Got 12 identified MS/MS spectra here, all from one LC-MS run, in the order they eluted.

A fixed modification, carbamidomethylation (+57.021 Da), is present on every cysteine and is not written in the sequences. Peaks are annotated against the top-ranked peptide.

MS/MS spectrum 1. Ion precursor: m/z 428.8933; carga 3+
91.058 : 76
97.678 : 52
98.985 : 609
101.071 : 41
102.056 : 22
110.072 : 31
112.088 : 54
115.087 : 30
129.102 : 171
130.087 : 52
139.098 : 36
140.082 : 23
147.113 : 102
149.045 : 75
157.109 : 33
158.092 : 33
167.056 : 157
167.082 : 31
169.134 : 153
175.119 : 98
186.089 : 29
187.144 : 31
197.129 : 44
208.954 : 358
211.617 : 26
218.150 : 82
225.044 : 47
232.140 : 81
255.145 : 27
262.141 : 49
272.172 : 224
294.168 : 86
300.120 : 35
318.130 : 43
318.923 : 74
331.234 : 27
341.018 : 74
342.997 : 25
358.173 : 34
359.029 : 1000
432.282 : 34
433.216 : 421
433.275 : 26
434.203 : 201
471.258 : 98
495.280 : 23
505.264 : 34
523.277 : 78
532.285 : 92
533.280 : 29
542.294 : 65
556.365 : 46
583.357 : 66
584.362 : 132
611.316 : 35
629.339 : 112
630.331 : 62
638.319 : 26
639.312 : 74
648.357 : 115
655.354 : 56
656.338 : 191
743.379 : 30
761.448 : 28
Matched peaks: 656.34 y5+, 129.10 y1-H2O+, 629.34 b7+, 147.11 y1+, 639.31 y5-NH3+, 112.09 imm(R-NH3), 130.09 y1-NH3+, 505.26 b10++, 158.09 b3++, 110.07 imm(H), 102.06 imm(E)
Rank 1: TRGGGTVDKHEK
Conf.: 90%
Probable co-eluting peptide: RHQTLSETLAK, charge 3, m/z 428.57; its peaks: 218.15 y2+, 294.17 b2+, 331.23 y3+, 432.28 y4+, 523.28 b4+, 648.36 y6+, 761.45 y7+

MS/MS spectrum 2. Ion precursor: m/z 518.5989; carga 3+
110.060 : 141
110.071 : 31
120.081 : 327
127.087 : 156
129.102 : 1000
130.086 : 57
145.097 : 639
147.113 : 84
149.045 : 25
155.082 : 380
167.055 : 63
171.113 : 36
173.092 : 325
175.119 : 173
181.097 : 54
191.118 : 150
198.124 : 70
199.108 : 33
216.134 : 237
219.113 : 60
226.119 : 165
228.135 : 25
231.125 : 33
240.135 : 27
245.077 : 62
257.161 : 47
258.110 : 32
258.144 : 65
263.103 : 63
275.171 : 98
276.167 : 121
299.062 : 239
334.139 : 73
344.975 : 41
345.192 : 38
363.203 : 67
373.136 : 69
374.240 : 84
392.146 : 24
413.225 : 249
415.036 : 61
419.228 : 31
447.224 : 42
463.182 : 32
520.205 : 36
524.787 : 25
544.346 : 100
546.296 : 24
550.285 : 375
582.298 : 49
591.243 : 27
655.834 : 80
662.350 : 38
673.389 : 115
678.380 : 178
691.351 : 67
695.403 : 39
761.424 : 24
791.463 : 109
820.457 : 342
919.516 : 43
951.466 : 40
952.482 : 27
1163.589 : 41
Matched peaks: 145.10 a2+, 155.08 b2-H2O+, 550.29 y4+, 120.08 imm(F), 173.09 b2+, 413.23 y3+, 216.13 a3+, 678.38 y5+, 175.12 y1+, 226.12 b3-H2O+, 191.12 internal-AF-CO, 276.17 y2+, 791.46 y6+, 655.83 y10++, 334.14 internal-AFD, 373.14 internal-DEQ, 691.35 y11++, 263.10 internal-FD, 245.08 internal-DE, 219.11 internal-AF, 582.30 y9++, 919.52 y7+, 1163.59 y9+, 520.21 internal-FDEQ, 258.11 internal-EQ, 463.18 internal-AFDE, 110.07 imm(H), 524.79 y8++, 392.15 internal-FDE
Rank 1: ATAFDEQLKHHTR
Conf.: 99%

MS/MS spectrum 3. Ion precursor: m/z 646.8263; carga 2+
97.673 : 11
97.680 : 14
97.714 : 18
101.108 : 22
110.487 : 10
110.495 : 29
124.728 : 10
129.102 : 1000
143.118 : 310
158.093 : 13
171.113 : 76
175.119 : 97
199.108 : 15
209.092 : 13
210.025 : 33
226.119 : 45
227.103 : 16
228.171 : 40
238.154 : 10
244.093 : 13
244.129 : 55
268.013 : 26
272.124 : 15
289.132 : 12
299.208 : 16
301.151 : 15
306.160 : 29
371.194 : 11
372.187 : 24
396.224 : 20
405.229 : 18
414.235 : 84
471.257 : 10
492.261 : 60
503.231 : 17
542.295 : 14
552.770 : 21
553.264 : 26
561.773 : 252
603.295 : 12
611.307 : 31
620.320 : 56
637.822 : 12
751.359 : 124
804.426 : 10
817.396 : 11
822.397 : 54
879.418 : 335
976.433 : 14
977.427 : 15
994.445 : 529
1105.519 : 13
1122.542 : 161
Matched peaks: 994.45 y9+, 879.42 y8+, 143.12 a2+, 561.77 y10++, 1122.54 y10+, 751.36 y6+, 175.12 y1+, 414.24 b4+, 171.11 b2+, 492.26 y4+, 620.32 y5+, 244.13 internal-KD, 822.40 y7+, 228.17 internal-VK, 611.31 y11++, 306.16 y2+, 553.26 y10-NH3++, 372.19 internal-KDGA, 101.11 imm(K), 552.77 y10-H2O++, 396.22 b4-H2O+, 405.23 y3+, 299.21 b3+, 301.15 internal-KDG, 977.43 y9-NH3+, 542.30 b6+, 976.43 y9-H2O+, 244.09 internal-DGA, 1105.52 y10-NH3+, 158.09 y1-NH3+, 603.30 y5-NH3+, 637.82 p-H2O++, 289.13 y2-NH3+, 471.26 b5+
Rank 1: AVKDGAMQSVMR
Conf.: 99%

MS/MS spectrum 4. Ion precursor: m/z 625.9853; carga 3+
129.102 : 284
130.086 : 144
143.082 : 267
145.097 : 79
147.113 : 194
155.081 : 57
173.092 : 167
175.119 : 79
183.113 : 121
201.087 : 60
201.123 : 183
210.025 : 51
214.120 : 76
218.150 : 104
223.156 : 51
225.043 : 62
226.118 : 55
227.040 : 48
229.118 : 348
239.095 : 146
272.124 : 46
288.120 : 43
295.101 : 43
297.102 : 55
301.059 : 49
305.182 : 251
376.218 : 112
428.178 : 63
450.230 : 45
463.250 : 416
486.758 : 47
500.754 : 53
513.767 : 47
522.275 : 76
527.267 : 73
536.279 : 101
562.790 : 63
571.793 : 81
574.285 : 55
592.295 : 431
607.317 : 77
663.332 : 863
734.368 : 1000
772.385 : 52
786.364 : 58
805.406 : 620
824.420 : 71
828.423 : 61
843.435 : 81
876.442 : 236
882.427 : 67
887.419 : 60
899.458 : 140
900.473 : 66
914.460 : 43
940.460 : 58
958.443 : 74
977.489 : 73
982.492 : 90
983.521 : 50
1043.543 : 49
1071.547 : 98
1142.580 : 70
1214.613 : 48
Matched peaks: 734.37 y8+, 663.33 y7+, 805.41 y9+, 592.30 y6+, 463.25 y5+, 229.12 b2+, 129.10 y1-H2O+, 143.08 internal-AA, 305.18 y3+, 876.44 y10+, 147.11 y1+, 201.12 a2+, 173.09 internal-AT, 130.09 y1-NH3+, 899.46 b8+, 376.22 y4+, 218.15 y2+, 536.28 b10++, 1071.55 b10+, 982.49 b9-H2O+, 571.79 b11++, 145.10 internal-AT-CO, 607.32 b12++, 214.12 internal-AAA, 527.27 b10-H2O++, 977.49 y11+, 824.42 y17++, 1142.58 b11+, 882.43 b8-NH3+, 562.79 b11-H2O++, 828.42 b7+, 201.09 internal-EA, 155.08 internal-AT-H2O, 574.29 y6-H2O+, 500.75 b9++, 1043.54 a10+, 272.12 internal-AAE, 450.23 b8++, 288.12 internal-AES
Rank 1: LDEKRGEATAAAAESASAK
Conf.: 99%

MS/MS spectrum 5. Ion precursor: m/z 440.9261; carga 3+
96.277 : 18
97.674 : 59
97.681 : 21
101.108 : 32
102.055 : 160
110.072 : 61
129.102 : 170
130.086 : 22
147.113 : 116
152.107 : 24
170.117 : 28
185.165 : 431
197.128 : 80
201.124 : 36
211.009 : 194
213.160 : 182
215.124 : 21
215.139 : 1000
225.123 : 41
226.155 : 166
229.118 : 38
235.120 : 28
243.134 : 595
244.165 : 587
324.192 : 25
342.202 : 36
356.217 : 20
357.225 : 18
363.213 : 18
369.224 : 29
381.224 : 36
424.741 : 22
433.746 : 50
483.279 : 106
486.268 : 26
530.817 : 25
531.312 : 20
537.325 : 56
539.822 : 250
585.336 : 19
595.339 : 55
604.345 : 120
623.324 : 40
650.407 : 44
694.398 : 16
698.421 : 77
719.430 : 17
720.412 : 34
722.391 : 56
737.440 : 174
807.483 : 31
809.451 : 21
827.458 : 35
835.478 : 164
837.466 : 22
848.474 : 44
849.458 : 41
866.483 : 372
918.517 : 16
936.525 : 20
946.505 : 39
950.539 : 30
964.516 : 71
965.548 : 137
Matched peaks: 215.14 a2+, 243.13 b2+, 244.17 y2+, 185.17 internal-LV-CO, 866.48 y7+, 539.82 y9++, 213.16 internal-LV, 737.44 y6+, 129.10 y1-H2O+, 226.16 y2-H2O+, 102.06 imm(E), 965.55 y8+, 604.35 y10++, 147.11 y1+, 483.28 y8++, 110.07 imm(H), 537.33 y4+, 595.34 y10-H2O++, 433.75 y7++, 650.41 y5+, 848.47 y7-H2O+, 225.12 b2-H2O+, 849.46 y7-NH3+, 229.12 internal-VE, 201.12 internal-SI, 342.20 internal-ELV, 381.22 y3+, 720.41 y6-NH3+, 101.11 imm(K), 369.22 y6++, 235.12 internal-HP, 486.27 internal-ESIR, 324.19 internal-ELV-H2O, 530.82 y9-H2O++, 424.74 y7-H2O++, 130.09 y1-NH3+, 531.31 y9-NH3++, 356.22 b3+, 363.21 y3-H2O+, 357.23 internal-SIR, 719.43 y6-H2O+
Rank 1: LELVESIRHPK
Conf.: 99%

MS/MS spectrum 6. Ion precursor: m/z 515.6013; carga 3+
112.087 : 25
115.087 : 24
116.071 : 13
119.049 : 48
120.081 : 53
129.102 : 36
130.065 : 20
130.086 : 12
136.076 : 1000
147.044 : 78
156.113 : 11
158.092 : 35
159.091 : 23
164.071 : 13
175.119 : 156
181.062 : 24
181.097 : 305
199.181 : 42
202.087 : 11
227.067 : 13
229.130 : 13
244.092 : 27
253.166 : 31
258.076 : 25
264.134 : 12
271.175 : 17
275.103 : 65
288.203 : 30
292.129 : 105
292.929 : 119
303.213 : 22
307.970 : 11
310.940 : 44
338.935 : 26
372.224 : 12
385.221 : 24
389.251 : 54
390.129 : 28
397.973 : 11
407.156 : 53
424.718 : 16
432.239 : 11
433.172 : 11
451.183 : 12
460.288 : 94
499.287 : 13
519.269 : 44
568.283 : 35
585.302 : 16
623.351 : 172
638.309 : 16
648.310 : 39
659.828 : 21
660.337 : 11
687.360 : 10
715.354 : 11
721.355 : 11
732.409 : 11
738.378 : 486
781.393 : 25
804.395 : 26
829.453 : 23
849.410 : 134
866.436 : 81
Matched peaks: 175.12 y1+, 519.27 y4+, 648.31 y5+, 568.28 b5-NH3+, 158.09 y1-NH3+, 253.17 b2-NH3+, 804.40 y7+, 781.39 b7-NH3+, 112.09 imm(R-NH3), 385.22 b3+, 159.09 imm(W), 585.30 b5+, 638.31 y11++, 229.13 y2-NH3+, 432.24 y3+
Rank 1: LRDAERGVESWAR
Conf.: 90%
Probable co-eluting peptide: YQDYATLR, charge 2, m/z 515.25; its peaks: 288.20 y2+, 292.13 b2+, 389.25 y3+, 407.16 b3+, 460.29 y4+, 623.35 y5+, 738.38 y6+, 866.44 y7+

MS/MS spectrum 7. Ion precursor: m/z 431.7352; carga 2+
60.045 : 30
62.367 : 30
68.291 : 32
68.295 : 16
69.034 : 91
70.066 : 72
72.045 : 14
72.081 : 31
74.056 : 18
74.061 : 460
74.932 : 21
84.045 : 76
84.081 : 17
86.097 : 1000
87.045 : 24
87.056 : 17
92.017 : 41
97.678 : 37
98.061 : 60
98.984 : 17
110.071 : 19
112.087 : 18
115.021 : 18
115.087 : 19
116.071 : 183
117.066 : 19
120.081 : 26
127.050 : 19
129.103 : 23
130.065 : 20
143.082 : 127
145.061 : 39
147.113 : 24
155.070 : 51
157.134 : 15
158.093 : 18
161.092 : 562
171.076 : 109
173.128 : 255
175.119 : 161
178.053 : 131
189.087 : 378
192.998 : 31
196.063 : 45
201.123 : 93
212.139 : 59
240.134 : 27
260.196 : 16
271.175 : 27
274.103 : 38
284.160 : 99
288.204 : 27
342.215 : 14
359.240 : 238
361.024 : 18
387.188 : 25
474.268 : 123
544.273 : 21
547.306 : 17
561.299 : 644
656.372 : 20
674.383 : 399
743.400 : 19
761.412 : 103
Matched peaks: 86.10 imm(L/I), 561.30 y5+, 161.09 a2+, 74.06 a1+, 674.38 y6+, 189.09 b2+, 173.13 internal-SL-CO, 359.24 y3+, 175.12 y1+, 474.27 y4+, 171.08 b2-H2O+, 761.41 y7+, 284.16 b3-H2O+, 201.12 internal-SL, 274.10 internal-SDA, 60.05 imm(S), 271.18 y2-NH3+, 288.20 y2+, 387.19 internal-LSDA, 544.27 y5-NH3+, 656.37 y6-H2O+, 743.40 y7-H2O+, 158.09 y1-NH3+, 112.09 imm(R-NH3), 342.22 y3-NH3+
Rank 1: TSLSDALR
Conf.: 99%

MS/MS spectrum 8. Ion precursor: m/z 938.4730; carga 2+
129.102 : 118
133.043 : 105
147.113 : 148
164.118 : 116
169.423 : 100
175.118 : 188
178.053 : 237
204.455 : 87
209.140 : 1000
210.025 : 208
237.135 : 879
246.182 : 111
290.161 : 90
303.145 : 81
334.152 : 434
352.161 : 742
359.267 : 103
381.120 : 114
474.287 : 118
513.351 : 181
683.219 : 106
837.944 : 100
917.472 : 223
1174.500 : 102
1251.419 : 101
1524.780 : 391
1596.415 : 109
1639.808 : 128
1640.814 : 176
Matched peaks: 209.14 a2+, 237.14 b2+, 352.16 b3+, 334.15 b3-H2O+, 1524.78 y13+, 1640.81 y14+ iso1, 147.11 y1+, 1639.81 y14+, 474.29 y4+, 129.10 y1-H2O+, 246.18 y2+, 133.04 imm(C(cam)), 359.27 y3+
Rank 1: HVDPSTNQLCHLDIVK
Conf.: 90%

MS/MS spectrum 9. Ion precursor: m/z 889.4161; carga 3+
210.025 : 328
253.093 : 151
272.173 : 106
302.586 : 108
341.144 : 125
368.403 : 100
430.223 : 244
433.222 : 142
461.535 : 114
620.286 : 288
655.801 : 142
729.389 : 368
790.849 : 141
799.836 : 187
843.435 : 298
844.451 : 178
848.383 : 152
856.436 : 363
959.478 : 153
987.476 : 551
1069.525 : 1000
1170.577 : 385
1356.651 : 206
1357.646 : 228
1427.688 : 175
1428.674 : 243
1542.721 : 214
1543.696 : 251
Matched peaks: 1069.53 y9+, 987.48 b9+, 1170.58 y10+, 729.39 y6+, 856.44 b8+, 843.44 y7+, 620.29 b11++, 430.22 b4+, 1357.65 y12+ iso1, 1542.72 y14+, 1356.65 y12+, 1427.69 y13+, 959.48 a9+, 253.09 internal-HD, 655.80 b12++, 790.85 b15-NH3++, 341.14 internal-PEN
Rank 1: RAAMPISEMHDAGETPENPTQLDR
Conf.: 90%

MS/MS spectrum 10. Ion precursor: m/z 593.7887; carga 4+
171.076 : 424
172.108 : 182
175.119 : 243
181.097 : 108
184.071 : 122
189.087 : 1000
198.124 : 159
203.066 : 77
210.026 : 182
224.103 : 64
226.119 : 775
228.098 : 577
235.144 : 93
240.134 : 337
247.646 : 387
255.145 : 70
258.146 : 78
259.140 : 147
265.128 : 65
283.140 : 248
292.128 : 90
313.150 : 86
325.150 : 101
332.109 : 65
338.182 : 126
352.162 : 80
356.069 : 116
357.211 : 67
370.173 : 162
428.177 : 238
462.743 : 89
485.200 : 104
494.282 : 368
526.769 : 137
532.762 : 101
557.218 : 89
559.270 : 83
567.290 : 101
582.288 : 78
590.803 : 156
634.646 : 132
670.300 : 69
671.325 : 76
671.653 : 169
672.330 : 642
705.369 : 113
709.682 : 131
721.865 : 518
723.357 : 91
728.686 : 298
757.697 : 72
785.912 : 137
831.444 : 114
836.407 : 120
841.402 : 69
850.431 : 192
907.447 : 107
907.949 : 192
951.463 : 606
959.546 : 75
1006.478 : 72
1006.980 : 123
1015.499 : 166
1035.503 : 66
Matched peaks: 189.09 b2+, 226.12 internal-PQ, 672.33 y10++, 951.46 y15++, 228.10 b3-H2O+, 721.87 y11++, 171.08 b2-H2O+, 247.65 y3++, 494.28 y3+, 240.13 internal-EK-H2O, 728.69 y18+++, 283.14 internal-GPQ, 175.12 y1+, 428.18 internal-PQSD, 907.95 y14++, 850.43 y13++, 1015.50 y16++, 370.17 internal-SGPQ, 198.12 internal-PQ-CO, 590.80 y9++, 526.77 y8++, 785.91 y12++, 634.65 y15+++, 709.68 y17+++, 338.18 y2+, 1006.98 y16-NH3++, 836.41 y6-NH3+, 705.37 y5-NH3+, 907.45 y7-NH3+, 325.15 b4-H2O+, 567.29 y13+++, 292.13 internal-YQ, 462.74 y7++, 557.22 internal-PQSDE, 313.15 internal-PQS, 258.15 internal-EK, 582.29 y9-NH3++, 203.07 internal-SD, 1006.48 y16-H2O++, 757.70 y19+++, 357.21 internal-EKV, 1035.50 y8-NH3+, 332.11 internal-SDE
Rank 1: TSGPQSDEKVYQQAMLDRYR
Conf.: 99%

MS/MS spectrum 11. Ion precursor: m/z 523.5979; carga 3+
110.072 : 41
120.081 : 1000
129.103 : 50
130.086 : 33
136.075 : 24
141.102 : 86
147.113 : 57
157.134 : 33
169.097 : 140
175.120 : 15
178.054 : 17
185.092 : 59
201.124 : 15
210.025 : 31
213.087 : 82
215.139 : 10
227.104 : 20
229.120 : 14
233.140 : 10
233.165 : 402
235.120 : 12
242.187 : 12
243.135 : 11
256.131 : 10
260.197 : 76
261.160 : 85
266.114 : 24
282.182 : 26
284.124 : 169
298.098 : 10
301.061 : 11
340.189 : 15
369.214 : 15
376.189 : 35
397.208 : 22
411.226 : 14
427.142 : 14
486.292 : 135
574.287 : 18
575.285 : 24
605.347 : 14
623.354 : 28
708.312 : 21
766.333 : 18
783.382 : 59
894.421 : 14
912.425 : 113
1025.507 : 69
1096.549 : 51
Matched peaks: 120.08 imm(F), 233.17 a2+, 284.12 internal-DPA, 169.10 internal-PA, 486.29 y4+, 912.43 y7+, 141.10 internal-PA-CO, 261.16 b2+, 213.09 internal-DP, 260.20 y2+, 1025.51 y8+, 783.38 y6+, 185.09 internal-DP-CO, 147.11 y1+, 1096.55 y9+, 129.10 y1-H2O+, 110.07 imm(H), 376.19 b3+, 130.09 y1-NH3+, 623.35 y5+, 282.18 internal-PAI, 397.21 internal-LDPA, 708.31 internal-PAIECH, 227.10 internal-PE, 201.12 internal-LD-CO, 340.19 internal-PEL, 229.12 internal-LD, 427.14 internal-ECH, 605.35 y5-H2O+, 411.23 internal-PAIE, 894.42 y7-H2O+, 235.12 internal-HP, 242.19 y2-H2O+, 243.14 internal-IE, 215.14 internal-IE-CO, 298.10 internal-CH
Rank 1: FLDPAIECHPELK
Conf.: 99%

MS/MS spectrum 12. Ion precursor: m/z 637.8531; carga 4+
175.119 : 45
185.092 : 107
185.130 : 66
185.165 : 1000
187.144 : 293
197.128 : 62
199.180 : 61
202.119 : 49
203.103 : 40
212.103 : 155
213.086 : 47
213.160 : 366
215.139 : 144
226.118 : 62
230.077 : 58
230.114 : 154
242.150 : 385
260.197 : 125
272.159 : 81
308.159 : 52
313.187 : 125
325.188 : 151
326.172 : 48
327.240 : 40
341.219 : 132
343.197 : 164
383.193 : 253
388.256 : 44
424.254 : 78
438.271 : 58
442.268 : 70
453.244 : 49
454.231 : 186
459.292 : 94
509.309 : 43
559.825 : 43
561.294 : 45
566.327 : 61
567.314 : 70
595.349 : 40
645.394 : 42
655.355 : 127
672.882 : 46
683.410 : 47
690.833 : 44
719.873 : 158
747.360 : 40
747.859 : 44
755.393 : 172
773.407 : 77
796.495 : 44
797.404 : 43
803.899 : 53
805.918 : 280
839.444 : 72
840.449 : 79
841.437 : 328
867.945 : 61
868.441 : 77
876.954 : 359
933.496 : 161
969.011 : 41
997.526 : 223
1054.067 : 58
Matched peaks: 185.17 a2+, 242.15 internal-LQ, 213.16 b2+, 876.95 y17++, 841.44 y16++, 187.14 internal-TL-CO, 805.92 y15++, 997.53 y20++, 755.39 y14++, 343.20 internal-LQT, 933.50 y18++, 719.87 y13++, 212.10 internal-QT-H2O, 230.11 internal-QT, 325.19 internal-LQT-H2O, 215.14 internal-TL, 341.22 b3+, 655.36 y12++, 260.20 y2+, 313.19 internal-AQI, 459.29 y4+, 272.16 internal-TLG, 424.25 b4-H2O+, 868.44 y17-NH3++, 442.27 b4+, 185.13 internal-AL, 197.13 internal-TL-H2O, 867.95 y17-H2O++, 1054.07 y21++, 202.12 internal-QT-CO, 683.41 b7+, 561.29 y16+++, 796.50 b8+, 388.26 y3+, 797.40 y15-NH3++, 645.39 y6+, 969.01 y19++, 595.35 b6-NH3+
Rank 1: VLQTLGALAATAEGNHRAESVAQIK
Conf.: 99%

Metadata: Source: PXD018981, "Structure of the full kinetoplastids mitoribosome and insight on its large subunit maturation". The study's record names Leishmania tarentolae and Trypanosoma cruzi cruzi. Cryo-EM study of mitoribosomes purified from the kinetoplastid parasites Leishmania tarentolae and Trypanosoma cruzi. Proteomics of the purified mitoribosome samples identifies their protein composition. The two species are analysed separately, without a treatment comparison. Cleavage enzyme: trypsin. MS instrument: Q Exactive | fragmentation: HCD.